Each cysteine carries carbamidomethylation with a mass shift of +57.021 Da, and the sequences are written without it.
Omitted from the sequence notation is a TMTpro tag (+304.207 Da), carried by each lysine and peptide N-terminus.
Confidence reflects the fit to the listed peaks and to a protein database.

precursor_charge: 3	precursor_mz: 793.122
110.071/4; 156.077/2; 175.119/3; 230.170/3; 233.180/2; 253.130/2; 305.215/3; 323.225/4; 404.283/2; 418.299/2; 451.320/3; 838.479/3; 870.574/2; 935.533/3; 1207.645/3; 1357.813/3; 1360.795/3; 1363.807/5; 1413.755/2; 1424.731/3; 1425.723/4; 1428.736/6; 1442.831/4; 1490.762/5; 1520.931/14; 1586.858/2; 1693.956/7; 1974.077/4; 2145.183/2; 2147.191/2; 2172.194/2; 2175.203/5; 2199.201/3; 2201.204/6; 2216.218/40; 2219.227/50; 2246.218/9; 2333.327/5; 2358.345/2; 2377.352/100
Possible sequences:
1) VLLTRPGEGGTGPPGPPLTTR | probable, 90%
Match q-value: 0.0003
Observed mass: 2376.344 Da
Fragment assignments: 175.119: y1 | 305.215: whole tag | 404.283: b1 | 838.479: y8 | 870.574: b5-NH3 | 935.533: y9 | 1207.645: y13 | 1442.831: b12 | 1490.762: y16 | 1693.956: b15 | 1974.077: y20 | 2377.352: prec

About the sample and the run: Sample species: Rattus norvegicus. Experimental condition: material: hippocampus; time: aged (70 weeks old at start); tmt mix: ethanol gavage and water gavage rats; fraction: 13. Proteins were digested with trypsin. Which instrument? Q Exactive HF.